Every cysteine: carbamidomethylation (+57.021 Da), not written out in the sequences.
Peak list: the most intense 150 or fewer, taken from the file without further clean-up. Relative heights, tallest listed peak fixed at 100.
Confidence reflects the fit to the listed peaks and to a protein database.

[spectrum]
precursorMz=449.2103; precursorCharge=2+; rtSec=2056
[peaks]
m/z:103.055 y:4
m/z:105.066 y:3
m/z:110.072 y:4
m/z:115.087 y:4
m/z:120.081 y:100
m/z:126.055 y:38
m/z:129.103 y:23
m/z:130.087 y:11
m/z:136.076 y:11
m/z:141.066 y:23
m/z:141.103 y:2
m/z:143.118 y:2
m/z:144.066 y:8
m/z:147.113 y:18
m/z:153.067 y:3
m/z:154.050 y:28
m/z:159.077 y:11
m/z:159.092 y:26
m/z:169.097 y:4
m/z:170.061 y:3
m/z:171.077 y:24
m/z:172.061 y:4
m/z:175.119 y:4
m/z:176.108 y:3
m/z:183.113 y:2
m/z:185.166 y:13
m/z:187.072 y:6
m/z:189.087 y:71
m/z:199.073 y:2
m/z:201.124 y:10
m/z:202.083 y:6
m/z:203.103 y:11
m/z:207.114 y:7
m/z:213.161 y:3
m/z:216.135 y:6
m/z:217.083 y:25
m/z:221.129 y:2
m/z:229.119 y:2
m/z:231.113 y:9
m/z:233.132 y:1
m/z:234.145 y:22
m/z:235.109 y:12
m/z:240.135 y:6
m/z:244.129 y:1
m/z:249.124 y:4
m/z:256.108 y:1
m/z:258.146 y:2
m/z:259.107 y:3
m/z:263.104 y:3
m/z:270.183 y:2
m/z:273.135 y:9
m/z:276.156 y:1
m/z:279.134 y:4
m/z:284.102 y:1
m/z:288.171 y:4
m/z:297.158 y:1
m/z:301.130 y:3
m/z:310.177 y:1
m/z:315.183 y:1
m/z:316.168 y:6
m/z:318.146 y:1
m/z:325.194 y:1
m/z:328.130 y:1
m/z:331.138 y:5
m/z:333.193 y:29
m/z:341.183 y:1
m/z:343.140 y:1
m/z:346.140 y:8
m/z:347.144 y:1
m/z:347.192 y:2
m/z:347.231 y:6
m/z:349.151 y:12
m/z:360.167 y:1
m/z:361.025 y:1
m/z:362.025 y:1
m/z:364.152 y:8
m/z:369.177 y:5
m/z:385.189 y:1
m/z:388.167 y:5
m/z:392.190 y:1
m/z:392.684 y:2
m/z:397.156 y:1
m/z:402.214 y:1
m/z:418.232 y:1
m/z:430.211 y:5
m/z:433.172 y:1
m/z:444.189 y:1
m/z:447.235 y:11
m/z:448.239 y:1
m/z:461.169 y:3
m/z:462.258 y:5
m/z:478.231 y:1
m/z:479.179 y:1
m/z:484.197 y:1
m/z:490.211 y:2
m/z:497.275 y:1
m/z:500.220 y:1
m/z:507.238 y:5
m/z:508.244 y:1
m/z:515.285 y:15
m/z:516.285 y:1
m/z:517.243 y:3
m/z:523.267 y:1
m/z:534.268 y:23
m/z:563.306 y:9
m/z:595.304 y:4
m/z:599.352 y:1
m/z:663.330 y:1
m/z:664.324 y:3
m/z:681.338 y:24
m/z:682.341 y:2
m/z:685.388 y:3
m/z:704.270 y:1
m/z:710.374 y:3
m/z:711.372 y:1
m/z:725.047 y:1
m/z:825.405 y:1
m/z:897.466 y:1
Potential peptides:
1. SEFSNWK | 0.99
PTMs: none
Formula: C41H56N10O13
Calculated mass: 896.4028 Da
Matched intensity: 53%
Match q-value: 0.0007
From protein: Autotransporter domain-containing protein (HMPREF9195_01204, A0AA87NRW3)
Location: 610-616
Precursor neutral mass: 896.406 Da
Order not shown by the fragments: S1-E2
Annotated peaks: 120.081 [imm. F] | 189.087 [a_2] | 333.193 [y_2] | 159.092 [imm. W] | 217.083 [b_2] | 681.338 [y_5] | 129.103 [y_1-18] | 534.268 [y_4] | 147.113 [y_1] | 349.151 [int(FSN)] | 235.109 [int(FS)] | 447.235 [y_3] | 130.087 [y_1-17] | 273.135 [int(NW-28)] | 346.140 [b_3-18] | 364.152 [b_3] | 207.114 [int(FS-28)] | 202.083 [int(SN)] | 316.168 [y_2-17] | 331.138 [int(FSN-18)] | 430.211 [y_3-17] | 517.243 [y_4-17] | 301.130 [int(NW)] | 682.341 [y_5 isotope] | 199.073 [b_2-18] | 663.330 [y_5-18] | 347.144 [b_3-18 isotope] | 315.183 [y_2-18] | 433.172 [b_4-18] | 448.239 [y_3 isotope]
Probably mixed in: LVGIPAAEK, charge 2, m/z 449.28; its peaks: 213.161 [b_2] | 270.183 [b_3] | 276.156 [y_2] | 347.192 [y_3] | 418.232 [y_4] | 515.285 [y_5] | 685.388 [y_7]

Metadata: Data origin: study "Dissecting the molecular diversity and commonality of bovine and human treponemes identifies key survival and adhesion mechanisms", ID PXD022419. Conditions of this sample: material: cell pellet. Peptides were produced with trypsin as the protease. Measurements were performed with Q Exactive as the instrument.